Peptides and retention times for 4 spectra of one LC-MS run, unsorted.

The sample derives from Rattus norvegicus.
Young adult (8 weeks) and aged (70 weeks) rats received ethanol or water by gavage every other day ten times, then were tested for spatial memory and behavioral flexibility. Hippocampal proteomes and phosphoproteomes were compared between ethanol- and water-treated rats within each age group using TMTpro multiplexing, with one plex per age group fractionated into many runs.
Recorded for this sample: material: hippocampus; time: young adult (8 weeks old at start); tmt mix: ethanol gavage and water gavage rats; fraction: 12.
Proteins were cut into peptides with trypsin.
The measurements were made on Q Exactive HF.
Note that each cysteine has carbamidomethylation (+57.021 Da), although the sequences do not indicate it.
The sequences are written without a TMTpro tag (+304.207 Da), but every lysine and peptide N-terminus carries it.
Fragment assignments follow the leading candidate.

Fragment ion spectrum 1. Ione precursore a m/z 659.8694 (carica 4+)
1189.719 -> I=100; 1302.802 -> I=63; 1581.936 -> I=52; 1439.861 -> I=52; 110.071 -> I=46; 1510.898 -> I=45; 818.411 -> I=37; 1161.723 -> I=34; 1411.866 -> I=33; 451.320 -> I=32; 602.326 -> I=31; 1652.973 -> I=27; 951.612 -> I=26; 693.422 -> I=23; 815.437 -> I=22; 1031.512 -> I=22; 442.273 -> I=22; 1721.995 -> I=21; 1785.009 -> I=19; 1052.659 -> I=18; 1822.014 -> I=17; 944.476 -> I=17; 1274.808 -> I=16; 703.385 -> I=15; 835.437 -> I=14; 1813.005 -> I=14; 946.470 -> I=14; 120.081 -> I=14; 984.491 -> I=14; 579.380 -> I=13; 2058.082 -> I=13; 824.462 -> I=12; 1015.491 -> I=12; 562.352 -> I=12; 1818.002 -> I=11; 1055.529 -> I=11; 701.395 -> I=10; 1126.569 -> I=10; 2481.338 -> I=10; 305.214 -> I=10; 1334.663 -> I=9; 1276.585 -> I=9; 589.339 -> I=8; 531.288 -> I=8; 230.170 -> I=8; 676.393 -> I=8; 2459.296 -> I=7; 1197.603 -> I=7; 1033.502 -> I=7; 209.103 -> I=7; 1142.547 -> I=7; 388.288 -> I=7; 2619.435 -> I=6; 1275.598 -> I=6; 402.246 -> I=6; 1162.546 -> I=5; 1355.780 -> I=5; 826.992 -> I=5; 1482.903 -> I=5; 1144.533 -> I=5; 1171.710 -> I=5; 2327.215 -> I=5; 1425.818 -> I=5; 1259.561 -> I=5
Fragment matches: immonium H (110.071); internal HA (209.103); whole tag (305.214); y1 (451.320); y2-NH3 (562.352); y2 (579.380); y3-NH3 (676.393); y3 (693.422); y4 (824.462); b10++ (826.992); b3 (951.612); y5 (984.491); b4 (1052.659); y6 (1055.529); y7 (1126.569); a5 (1161.723); b5-H2O (1171.710); b5 (1189.719); y8 (1197.603); a6 (1274.808); b6 (1302.802); y9 (1334.663); a7 (1411.866); b7 (1439.861); a8 (1482.903); b8 (1510.898); b9 (1581.936); b10 (1652.973); a11 (1785.009); b11 (1813.005); b13 (2058.082)
Sequence: KVDTHIHAAACMNQK (secure)
Likely interfering peptide: HFNDQSENVAEINR (3+, m/z 659.66): y3 (402.246); y4 (531.288); b2 (589.339); y5 (602.326); y6 (701.395); b3 (703.385); y7 (815.437); b4 (818.411); y8 (944.476); b5 (946.470); y9 (1031.512); b6 (1033.502); b7 (1162.546); b8 (1276.585)
tR = 39.1 min

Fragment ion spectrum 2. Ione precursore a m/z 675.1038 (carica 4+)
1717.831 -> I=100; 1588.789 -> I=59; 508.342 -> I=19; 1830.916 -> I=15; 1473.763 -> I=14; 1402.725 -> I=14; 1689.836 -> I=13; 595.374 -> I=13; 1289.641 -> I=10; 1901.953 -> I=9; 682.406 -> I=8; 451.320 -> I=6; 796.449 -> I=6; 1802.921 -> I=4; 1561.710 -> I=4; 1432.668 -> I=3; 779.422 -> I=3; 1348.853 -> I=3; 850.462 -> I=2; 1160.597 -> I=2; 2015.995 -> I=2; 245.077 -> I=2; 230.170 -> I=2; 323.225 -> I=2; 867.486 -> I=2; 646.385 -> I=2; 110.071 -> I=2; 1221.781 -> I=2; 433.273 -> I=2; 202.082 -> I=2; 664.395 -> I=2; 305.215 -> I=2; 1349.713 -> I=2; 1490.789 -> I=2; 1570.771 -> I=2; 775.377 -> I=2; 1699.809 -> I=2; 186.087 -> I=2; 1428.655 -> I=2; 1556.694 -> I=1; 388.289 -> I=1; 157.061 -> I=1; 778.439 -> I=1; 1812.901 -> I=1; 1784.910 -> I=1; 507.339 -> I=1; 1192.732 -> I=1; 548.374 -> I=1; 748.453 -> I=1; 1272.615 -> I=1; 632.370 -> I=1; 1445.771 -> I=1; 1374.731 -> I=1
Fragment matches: internal AN (186.087); internal NS (202.082); internal DE (245.077); whole tag (305.215); b1 (433.273); y1 (451.320); y2 (508.342); y3 (595.374); b3 (632.370); y4-H2O (664.395); y4 (682.406); y5-H2O (778.439); y5-NH3 (779.422); y5 (796.449); y6-NH3 (850.462); y6 (867.486); b7 (1160.597); b8-NH3 (1272.615); b8 (1289.641); a9 (1374.731); b9 (1402.725); a10 (1445.771); b10 (1473.763); b11-H2O (1570.771); b11 (1588.789); a12 (1689.836); b12-H2O (1699.809); b12 (1717.831); a13 (1802.921); b13-H2O (1812.901); b13 (1830.916); b14 (1901.953); b15 (2015.995)
Sequence: QAQQERDELADEIANSSGK (secure)
tR = 56.9 min

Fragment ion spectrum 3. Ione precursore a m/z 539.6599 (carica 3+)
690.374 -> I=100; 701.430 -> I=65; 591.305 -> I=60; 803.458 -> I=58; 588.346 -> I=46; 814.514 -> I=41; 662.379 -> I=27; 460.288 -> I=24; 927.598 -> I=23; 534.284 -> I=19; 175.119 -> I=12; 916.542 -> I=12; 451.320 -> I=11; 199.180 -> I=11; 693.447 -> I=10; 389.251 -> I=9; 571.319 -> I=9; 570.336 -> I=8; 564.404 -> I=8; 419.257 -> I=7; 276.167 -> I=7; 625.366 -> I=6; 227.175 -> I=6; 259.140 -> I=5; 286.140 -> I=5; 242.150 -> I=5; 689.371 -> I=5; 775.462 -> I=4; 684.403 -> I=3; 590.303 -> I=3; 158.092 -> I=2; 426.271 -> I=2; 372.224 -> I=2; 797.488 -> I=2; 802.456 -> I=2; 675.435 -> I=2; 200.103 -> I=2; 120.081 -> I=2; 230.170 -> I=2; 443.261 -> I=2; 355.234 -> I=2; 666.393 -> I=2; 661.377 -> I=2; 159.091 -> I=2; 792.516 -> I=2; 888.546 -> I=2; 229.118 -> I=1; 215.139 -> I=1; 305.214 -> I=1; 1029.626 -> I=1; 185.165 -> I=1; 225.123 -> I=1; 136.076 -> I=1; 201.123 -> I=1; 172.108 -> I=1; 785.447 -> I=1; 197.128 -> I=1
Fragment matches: y1-NH3 (158.092); internal QA-CO (172.108); y1 (175.119); internal LT-H2O (197.128); internal LL-CO (199.180); internal QA (200.103); internal LT (215.139); internal LL (227.175); internal LQ (242.150); y2-NH3 (259.140); y2 (276.167); whole tag (305.214); internal LLQ (355.234); y3-NH3 (372.224); y3 (389.251); b1 (419.257); internal LLQA (426.271); y4-NH3 (443.261); y4 (460.288); b2 (534.284); y5-H2O (570.336); y5-NH3 (571.319); y5 (588.346); b3 (591.305); a4 (662.379); y6-NH3 (684.403); b4 (690.374); y6 (701.430); a5 (775.462); b5-H2O (785.447); y7-NH3 (797.488); b5 (803.458); y7 (814.514); a6 (888.546); b6 (916.542); y8 (927.598); b7 (1029.626)
Sequence: NDGVLLLQALTR (secure)
tR = 93.3 min

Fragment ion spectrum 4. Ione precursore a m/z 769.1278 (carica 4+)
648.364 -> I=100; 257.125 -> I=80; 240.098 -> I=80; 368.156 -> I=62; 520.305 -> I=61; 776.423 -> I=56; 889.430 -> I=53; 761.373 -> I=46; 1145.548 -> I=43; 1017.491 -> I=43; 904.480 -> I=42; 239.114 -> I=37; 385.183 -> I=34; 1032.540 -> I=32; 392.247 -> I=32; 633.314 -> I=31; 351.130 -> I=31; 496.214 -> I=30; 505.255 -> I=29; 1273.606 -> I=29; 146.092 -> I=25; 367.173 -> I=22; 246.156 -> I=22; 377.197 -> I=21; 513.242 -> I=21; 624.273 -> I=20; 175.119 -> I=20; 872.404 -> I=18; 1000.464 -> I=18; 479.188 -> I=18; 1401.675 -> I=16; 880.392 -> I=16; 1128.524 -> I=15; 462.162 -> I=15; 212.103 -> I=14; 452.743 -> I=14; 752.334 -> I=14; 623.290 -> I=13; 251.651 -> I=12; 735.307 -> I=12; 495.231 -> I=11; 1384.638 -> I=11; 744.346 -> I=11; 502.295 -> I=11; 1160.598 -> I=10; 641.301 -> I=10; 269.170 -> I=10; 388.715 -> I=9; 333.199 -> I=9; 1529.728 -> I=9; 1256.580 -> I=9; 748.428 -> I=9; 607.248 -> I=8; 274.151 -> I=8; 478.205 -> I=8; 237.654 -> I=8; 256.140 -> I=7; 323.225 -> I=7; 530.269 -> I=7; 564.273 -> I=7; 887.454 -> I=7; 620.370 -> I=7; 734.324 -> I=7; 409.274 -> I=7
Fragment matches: y1 (175.119); y2 (246.156); internal QQ (257.125); y3 (377.197); internal QQQ (385.183); b1 (392.247); b2-H2O (502.295); y4 (505.255); internal QQQQ (513.242); b2 (520.305); a3 (620.370); y5 (633.314); b3 (648.364); y6-NH3 (744.346); a4 (748.428); y6 (761.373); b4 (776.423); y7-NH3 (872.404); b5-NH3 (887.454); y7 (889.430); b5 (904.480); y8-NH3 (1000.464); y8 (1017.491); b6 (1032.540); y9-NH3 (1128.524); y9 (1145.548); b7 (1160.598); y10-NH3 (1256.580); y10 (1273.606); y11-NH3 (1384.638); y11 (1401.675); y12 (1529.728)
Sequence: SQQQQQQQQQQQQQQQQQQMAR (secure)
tR = 24.2 min